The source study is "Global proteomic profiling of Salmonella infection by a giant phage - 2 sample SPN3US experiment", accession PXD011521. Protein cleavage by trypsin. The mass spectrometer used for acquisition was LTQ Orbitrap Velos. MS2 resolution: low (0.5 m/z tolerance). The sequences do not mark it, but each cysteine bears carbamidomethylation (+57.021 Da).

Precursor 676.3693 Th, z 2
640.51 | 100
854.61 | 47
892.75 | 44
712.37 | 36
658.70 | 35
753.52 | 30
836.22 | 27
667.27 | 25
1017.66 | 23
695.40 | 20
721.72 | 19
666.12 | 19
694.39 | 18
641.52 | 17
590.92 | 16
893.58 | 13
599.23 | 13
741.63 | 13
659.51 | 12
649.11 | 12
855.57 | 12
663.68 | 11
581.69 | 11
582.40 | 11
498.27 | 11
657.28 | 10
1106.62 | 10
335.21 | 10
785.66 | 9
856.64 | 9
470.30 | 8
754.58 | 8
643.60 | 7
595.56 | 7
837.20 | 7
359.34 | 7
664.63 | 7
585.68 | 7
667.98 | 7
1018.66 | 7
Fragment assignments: y6+ 640.51, y8+ 854.61, b6+ 712.37, y7+ 753.52, prec-H2O++ 667.27, y9+ 1017.66, b6-NH3+ 695.40, b6-H2O+ 694.39, y6+ isotope 641.52, y10++ 590.92, b5+ 599.23, y8+ isotope 855.57, b4+ 498.27, b10+ 1106.62, b3+ 335.21, a4+ 470.30, y7+ isotope 754.58, y3+ 359.34, y9+ isotope 1018.66
Best match: GNYYTLPLAIAR
Match probability: 0.99
Could also be: none in contention
Elemental formula: C63H98N16O17 | Calculated mass: 1350.7296 Da | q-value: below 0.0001 | Precursor neutral mass: 1350.724 Da | Order taken from the database: G1-N2, P7-A9, A11-R12